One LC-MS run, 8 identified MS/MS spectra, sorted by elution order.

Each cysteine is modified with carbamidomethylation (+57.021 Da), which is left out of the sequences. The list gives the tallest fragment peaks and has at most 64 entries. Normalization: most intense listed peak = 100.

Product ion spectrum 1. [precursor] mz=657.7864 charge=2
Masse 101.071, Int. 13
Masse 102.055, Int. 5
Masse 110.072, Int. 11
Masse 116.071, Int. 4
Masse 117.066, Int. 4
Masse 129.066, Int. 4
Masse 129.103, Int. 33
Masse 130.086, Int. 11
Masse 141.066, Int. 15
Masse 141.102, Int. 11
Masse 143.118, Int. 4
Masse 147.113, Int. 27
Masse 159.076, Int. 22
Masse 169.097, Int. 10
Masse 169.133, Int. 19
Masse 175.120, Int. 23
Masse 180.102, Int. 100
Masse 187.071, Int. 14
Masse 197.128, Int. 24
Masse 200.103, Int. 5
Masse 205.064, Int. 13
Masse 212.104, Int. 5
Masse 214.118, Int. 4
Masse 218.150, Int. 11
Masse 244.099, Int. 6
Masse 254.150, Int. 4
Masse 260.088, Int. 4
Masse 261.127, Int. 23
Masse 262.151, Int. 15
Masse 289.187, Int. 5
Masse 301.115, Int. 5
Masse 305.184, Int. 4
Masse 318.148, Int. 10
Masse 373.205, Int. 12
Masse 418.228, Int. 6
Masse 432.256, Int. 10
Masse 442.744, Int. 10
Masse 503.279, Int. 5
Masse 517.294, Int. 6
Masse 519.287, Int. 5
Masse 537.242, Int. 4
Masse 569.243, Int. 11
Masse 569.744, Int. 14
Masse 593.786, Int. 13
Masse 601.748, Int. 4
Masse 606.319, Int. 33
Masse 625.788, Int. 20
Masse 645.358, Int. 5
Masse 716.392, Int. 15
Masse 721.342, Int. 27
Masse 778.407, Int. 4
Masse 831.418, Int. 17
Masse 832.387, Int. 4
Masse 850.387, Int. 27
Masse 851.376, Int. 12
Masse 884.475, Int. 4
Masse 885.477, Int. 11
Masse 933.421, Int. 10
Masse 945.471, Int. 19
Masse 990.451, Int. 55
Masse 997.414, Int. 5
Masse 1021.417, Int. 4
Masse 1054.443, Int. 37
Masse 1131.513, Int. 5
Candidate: LM(ox)GM(ox)EDSSGISR (prob. 99%)
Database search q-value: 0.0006 | Protein's organism: Chlorella vulgaris
Assigned peaks:
- 102.055: imm E
- 175.120: y1
- 197.128: b2-CH4SO
- 254.150: b3-CH4SO
- 261.127: b2
- 262.151: y2
- 318.148: b3
- 432.256: y4
- 519.287: y5
- 606.319: y6
- 625.788: precursor-CH4SO 2+
- 721.342: y7
- 832.387: y8-H2O
- 850.387: y8
- 933.421: y9-CH4SO
- 990.451: y10-CH4SO
- 997.414: y9
- 1054.443: y10

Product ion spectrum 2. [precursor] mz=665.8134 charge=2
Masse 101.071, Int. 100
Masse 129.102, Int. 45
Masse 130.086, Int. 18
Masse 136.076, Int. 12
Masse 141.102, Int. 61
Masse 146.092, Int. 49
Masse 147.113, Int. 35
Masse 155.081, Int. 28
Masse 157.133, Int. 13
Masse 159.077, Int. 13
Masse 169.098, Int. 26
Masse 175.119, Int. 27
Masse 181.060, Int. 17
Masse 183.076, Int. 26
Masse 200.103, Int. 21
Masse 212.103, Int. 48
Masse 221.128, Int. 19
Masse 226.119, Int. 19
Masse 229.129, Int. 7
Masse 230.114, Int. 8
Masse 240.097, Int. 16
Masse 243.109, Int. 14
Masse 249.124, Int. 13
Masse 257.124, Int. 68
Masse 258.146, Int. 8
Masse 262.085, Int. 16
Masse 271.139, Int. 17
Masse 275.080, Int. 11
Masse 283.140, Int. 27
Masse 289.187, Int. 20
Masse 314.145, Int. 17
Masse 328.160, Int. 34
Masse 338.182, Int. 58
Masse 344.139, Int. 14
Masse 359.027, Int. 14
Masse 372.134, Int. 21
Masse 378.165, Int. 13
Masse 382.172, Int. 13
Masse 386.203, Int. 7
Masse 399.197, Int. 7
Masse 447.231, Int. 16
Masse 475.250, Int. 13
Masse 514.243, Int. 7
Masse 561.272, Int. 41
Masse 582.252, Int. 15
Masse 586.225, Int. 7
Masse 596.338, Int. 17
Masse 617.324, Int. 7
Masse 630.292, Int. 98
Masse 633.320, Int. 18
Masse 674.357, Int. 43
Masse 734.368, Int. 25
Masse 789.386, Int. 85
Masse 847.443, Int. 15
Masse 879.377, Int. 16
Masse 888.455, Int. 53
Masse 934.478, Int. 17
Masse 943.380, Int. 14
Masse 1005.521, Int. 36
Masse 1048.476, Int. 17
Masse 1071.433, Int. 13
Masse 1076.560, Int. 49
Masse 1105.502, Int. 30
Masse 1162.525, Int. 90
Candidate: APGGCVDINSGQR (prob. 99%)
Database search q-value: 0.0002 | Protein's organism: Chlorella vulgaris
Assigned peaks:
- 101.071: imm Q
- 141.102: a2
- 169.098: b2
- 175.119: y1
- 212.103: int PGG
- 226.119: b3
- 275.080: int GGC
- 283.140: b4
- 372.134: int PGGC
- 447.231: y4
- 561.272: y5
- 586.225: int PGGCVD
- 630.292: y12 2+
- 674.357: y6
- 789.386: y7
- 888.455: y8
- 1048.476: y9
- 1105.502: y10
- 1162.525: y11

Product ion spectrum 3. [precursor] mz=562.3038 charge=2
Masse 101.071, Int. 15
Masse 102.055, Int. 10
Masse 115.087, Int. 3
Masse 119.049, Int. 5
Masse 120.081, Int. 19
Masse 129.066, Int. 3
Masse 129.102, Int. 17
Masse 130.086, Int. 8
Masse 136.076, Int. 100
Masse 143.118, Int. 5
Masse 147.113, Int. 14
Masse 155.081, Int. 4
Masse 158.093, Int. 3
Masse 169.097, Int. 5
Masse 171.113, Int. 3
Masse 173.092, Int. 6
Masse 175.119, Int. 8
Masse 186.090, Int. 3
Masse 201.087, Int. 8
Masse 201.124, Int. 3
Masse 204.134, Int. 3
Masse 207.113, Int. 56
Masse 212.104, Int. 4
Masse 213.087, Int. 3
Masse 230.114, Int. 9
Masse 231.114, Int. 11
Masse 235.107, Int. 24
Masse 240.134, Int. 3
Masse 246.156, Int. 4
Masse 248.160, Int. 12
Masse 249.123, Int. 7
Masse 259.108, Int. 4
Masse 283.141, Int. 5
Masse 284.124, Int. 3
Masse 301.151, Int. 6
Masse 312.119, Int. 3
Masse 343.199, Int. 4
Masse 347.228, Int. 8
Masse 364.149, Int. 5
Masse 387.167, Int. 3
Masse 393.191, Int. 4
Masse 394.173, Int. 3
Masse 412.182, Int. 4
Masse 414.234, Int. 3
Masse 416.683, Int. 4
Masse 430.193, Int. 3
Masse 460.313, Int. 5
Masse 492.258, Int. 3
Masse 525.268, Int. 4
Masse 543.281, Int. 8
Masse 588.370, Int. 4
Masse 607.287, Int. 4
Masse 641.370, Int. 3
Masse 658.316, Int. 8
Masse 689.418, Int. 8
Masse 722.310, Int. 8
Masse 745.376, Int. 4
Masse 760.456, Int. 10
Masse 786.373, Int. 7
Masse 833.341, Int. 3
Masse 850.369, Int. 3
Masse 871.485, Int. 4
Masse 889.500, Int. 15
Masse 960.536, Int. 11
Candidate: YAEATQIVTK (prob. 99%)
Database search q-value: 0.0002 | Protein's organism: Chlorella vulgaris
Assigned peaks:
- 101.071: imm Q
- 102.055: imm E
- 129.102: y1-H2O
- 130.086: y1-NH3
- 136.076: imm Y
- 147.113: y1
- 155.081: int AT-H2O
- 173.092: int AT
- 201.087: int AE
- 201.124: int VT
- 207.113: a2
- 212.104: int TQ-H2O
- 230.114: int TQ
- 235.107: b2
- 248.160: y2
- 283.141: int ATQ-H2O
- 301.151: int ATQ
- 343.199: int TQI
- 347.228: y3
- 364.149: b3
- 414.234: int ATQI
- 430.193: int EATQ
- 460.313: y4
- 588.370: y5
- 689.418: y6
- 760.456: y7
- 871.485: y8-H2O
- 889.500: y8
- 960.536: y9

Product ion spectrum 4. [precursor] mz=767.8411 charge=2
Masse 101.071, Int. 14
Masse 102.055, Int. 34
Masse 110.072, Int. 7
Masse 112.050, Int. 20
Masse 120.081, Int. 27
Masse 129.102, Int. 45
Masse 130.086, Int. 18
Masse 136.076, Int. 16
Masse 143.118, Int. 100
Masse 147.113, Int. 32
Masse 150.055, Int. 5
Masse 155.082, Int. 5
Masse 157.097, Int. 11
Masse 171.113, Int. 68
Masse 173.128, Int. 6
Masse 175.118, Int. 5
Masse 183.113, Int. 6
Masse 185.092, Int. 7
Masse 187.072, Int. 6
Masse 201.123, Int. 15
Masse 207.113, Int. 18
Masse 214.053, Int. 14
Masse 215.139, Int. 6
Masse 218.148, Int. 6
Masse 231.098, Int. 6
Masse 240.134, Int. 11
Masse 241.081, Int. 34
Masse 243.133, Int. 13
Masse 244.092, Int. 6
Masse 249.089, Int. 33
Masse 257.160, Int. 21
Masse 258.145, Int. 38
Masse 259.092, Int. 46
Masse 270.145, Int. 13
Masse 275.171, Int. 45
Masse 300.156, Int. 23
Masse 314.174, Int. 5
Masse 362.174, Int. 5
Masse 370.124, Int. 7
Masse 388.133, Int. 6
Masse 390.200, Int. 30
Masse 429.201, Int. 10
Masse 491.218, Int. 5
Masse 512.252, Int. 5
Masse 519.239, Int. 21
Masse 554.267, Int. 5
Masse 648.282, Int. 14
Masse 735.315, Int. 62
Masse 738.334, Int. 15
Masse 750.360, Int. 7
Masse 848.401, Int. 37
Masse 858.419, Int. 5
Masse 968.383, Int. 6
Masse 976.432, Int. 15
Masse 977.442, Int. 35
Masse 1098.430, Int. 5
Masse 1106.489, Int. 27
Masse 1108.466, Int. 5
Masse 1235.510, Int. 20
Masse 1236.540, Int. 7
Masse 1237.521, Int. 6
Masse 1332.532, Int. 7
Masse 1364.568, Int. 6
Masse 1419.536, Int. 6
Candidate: GLEEEELSEEDQK (prob. 99%)
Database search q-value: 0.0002 | Protein's organism: Chlorella vulgaris
Assigned peaks:
- 101.071: imm Q
- 102.055: imm E
- 129.102: y1-H2O
- 130.086: y1-NH3
- 143.118: a2
- 147.113: y1
- 171.113: b2
- 173.128: int LS-CO
- 183.113: int LS-H2O
- 201.123: int LS
- 215.139: int LE-CO
- 231.098: int EE-CO
- 241.081: int EE-H2O
- 243.133: int LE
- 244.092: int DQ
- 257.160: y2-H2O
- 258.145: y2-NH3
- 259.092: int EE
- 275.171: y2
- 300.156: b3
- 370.124: int EEE-H2O
- 388.133: int EEE
- 390.200: y3
- 429.201: b4
- 519.239: y4
- 648.282: y5
- 735.315: y6
- 848.401: y7
- 977.442: y8
- 1106.489: y9
- 1364.568: y11

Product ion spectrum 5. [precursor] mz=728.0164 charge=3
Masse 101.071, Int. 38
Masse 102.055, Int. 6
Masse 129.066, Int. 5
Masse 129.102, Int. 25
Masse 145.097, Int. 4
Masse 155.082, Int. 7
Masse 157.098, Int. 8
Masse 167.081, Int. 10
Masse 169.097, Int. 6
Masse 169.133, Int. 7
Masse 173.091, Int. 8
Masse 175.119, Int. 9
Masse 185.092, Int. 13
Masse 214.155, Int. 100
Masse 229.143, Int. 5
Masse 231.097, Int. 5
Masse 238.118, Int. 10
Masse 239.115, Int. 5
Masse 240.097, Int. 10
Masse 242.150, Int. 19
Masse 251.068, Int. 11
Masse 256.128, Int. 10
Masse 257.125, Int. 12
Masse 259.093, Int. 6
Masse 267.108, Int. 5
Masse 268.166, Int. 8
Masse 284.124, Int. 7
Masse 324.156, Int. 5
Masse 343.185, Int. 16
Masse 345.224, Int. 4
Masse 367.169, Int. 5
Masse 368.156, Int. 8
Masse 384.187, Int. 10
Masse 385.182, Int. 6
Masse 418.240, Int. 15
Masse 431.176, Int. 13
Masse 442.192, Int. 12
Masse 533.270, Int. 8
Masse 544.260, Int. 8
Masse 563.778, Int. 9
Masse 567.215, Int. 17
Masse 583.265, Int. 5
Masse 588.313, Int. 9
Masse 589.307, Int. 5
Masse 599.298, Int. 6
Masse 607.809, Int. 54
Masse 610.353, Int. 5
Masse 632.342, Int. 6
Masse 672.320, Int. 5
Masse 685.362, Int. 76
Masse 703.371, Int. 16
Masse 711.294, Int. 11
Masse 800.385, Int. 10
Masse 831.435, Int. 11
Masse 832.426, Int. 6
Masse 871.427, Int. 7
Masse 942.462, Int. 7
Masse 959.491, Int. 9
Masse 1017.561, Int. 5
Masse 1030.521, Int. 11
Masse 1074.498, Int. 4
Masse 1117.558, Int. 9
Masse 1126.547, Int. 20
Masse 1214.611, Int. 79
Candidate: ATEEIQQQQPSAADPGGELGR (prob. 99%)
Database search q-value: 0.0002 | Protein's organism: Chlorella vulgaris
Assigned peaks:
- 101.071: imm Q
- 102.055: imm E
- 145.097: a2
- 155.082: b2-H2O
- 173.091: b2
- 175.119: y1
- 238.118: int PSA-H2O
- 256.128: int PSA
- 284.124: b3-H2O
- 343.185: y7 2+
- 345.224: y3
- 384.187: int QPSA
- 385.182: int QQQ
- 431.176: b4
- 442.192: int PSAAD
- 544.260: b5
- 563.778: y12 2+
- 588.313: y6
- 672.320: b6
- 685.362: y7
- 800.385: b7
- 871.427: y9
- 942.462: y10
- 1126.547: y12

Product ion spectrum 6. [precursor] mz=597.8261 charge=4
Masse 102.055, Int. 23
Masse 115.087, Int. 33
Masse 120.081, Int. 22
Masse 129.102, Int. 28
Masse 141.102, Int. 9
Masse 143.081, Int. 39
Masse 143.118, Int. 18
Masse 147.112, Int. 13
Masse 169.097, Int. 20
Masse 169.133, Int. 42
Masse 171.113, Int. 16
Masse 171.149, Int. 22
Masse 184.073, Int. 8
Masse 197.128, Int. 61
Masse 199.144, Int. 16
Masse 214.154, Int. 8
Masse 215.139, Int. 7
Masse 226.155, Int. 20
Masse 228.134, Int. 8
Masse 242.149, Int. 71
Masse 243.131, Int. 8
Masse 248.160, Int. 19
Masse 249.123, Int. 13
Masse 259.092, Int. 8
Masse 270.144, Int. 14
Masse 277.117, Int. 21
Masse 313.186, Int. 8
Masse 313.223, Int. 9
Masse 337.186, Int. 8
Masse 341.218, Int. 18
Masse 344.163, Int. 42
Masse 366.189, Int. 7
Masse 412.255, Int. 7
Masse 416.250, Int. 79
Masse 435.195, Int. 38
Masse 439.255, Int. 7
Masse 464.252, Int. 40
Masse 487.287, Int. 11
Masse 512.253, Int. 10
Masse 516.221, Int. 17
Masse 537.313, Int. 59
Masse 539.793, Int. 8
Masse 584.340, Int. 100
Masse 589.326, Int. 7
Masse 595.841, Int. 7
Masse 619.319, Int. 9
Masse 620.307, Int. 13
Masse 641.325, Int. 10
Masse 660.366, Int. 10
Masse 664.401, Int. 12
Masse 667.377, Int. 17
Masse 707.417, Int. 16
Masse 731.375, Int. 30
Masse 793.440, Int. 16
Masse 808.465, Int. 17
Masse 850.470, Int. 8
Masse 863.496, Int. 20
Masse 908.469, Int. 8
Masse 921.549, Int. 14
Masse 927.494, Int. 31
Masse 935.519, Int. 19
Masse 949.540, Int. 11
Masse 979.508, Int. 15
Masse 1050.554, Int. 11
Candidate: AAVVADPKPVLEEAAPVM(ox)PAPATK (prob. 99%)
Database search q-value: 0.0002 | Protein's organism: Chlorella vulgaris
Assigned peaks:
- 102.055: imm E
- 115.087: a2
- 129.102: y1-H2O
- 143.081: b2
- 147.112: y1
- 214.154: a3
- 242.149: b3
- 248.160: y2
- 270.144: int PAT
- 313.223: a4
- 337.186: int PAPA
- 341.218: b4
- 344.163: int PVM(ox)
- 366.189: y7 2+
- 412.255: b5
- 416.250: y4
- 439.255: int PVLE
- 464.252: y9 2+
- 487.287: y5
- 512.253: int PVM(ox)PA
- 584.340: y6
- 595.841: b12 2+
- 660.366: b13 2+
- 664.401: int PKPVLE
- 667.377: y7-CH4SO
- 731.375: y7
- 863.496: y9-CH4SO
- 927.494: y9

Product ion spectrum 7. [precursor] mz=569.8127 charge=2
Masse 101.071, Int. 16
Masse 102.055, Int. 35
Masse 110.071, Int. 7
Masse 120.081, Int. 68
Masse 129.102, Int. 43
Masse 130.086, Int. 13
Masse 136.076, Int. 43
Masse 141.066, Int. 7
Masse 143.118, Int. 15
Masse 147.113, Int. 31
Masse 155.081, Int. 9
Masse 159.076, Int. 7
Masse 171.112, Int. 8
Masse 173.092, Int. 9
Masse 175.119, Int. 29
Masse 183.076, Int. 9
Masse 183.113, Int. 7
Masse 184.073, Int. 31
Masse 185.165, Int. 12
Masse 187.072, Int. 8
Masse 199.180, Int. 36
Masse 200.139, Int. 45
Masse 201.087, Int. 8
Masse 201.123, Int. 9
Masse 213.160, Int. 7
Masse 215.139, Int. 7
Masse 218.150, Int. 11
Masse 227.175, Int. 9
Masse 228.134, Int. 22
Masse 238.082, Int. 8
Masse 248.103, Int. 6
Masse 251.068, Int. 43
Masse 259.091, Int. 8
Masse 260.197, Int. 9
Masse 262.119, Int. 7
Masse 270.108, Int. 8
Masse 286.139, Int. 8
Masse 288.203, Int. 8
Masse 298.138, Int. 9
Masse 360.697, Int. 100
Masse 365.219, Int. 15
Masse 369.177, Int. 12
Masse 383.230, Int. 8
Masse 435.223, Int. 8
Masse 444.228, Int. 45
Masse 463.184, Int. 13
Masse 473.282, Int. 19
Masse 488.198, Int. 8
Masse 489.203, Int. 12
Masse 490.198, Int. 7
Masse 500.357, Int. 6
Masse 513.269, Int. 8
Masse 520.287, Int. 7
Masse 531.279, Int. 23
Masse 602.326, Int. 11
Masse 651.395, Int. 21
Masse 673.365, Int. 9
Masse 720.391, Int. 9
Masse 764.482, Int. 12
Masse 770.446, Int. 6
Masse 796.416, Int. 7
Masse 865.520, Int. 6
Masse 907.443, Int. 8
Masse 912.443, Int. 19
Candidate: IIEEFFNVK (prob. 90%)
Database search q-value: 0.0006 | Protein's organism: Chlorella vulgaris
Assigned peaks:
- 102.055: imm E
- 120.081: imm F
- 129.102: y1-H2O
- 130.086: y1-NH3
- 147.113: y1
- 199.180: a2
- 227.175: b2
- 513.269: y8 2+
- 912.443: y7

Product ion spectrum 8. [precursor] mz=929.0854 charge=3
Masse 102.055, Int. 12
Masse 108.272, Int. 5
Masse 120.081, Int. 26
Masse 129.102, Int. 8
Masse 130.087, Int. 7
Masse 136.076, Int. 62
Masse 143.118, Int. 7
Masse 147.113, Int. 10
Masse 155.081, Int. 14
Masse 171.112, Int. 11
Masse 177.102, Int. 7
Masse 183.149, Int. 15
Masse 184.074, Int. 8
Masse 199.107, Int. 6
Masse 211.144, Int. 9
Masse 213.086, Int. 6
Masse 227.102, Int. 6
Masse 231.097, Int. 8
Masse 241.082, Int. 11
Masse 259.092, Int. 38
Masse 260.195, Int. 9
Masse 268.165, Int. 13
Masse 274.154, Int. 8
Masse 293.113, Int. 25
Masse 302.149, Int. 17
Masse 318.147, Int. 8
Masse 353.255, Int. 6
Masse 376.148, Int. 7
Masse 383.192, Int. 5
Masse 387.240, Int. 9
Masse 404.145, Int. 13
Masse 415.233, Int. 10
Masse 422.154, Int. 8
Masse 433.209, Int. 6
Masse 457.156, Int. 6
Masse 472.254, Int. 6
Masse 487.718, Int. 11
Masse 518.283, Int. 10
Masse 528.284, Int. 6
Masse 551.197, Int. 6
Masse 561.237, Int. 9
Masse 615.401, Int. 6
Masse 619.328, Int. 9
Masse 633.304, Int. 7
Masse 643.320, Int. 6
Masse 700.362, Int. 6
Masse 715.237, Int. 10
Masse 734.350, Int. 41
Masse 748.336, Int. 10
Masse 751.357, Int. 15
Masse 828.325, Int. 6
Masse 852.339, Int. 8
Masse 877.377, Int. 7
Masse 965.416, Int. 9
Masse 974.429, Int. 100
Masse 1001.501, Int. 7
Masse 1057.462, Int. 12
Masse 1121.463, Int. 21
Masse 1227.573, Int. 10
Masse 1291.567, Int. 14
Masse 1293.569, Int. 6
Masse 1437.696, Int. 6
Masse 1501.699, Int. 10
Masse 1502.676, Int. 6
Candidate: EEYEPGFLGFDPLGIM(ox)PEDDEELK (prob. 99%)
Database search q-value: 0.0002 | Protein's organism: Chlorella vulgaris
Assigned peaks:
- 102.055: a1
- 120.081: imm F
- 129.102: y1-H2O
- 130.087: y1-NH3
- 136.076: imm Y
- 143.118: int LG-CO
- 147.113: y1
- 155.081: int PG
- 171.112: int LG
- 183.149: int PL-CO
- 199.107: int EP-CO
- 211.144: int PL
- 213.086: int DP
- 227.102: int EP
- 231.097: a2
- 241.082: b2-H2O
- 259.092: b2
- 260.195: y2
- 268.165: int PLG
- 293.113: int EY
- 302.149: int PGF
- 318.147: int GIM(ox)
- 383.192: int DPLG
- 404.145: b3-H2O
- 415.233: int PGFL
- 422.154: b3
- 433.209: int LGFD
- 457.156: int PEDD
- 472.254: int PGFLG
- 487.718: y8 2+
- 518.283: y4
- 528.284: int PLGIM(ox)
- 551.197: b4
- 561.237: y9 2+
- 633.304: y5
- 715.237: int PEDDEE
- 748.336: y6
- 751.357: y13 2+
- 852.339: b7
- 877.377: y7
- 965.416: b8
- 974.429: y8
- 1057.462: y9-CH4SO
- 1121.463: y9
- 1227.573: y11-CH4SO
- 1291.567: y11
- 1501.699: y13

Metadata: The sample comes from Chlorella vulgaris. The study compares protein extraction from the green alga Chlorella vulgaris by classical microwave treatment and by a self-developed spark discharge (plasma), and looks at protein modifications to judge which method is gentler. Proteins were recovered from the supernatant and the pellet, processed either directly after treatment or after 2 h incubation on ice. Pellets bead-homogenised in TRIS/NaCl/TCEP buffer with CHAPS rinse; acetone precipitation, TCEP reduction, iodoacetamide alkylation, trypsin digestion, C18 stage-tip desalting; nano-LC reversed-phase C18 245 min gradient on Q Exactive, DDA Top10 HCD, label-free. Recorded for this sample: material: whole cells; treatment: spark discharge; extract: pellet; time: directly processed. Digestion of the proteins employed trypsin. Tandem mass spectra were obtained on Q Exactive by means of HCD fragmentation.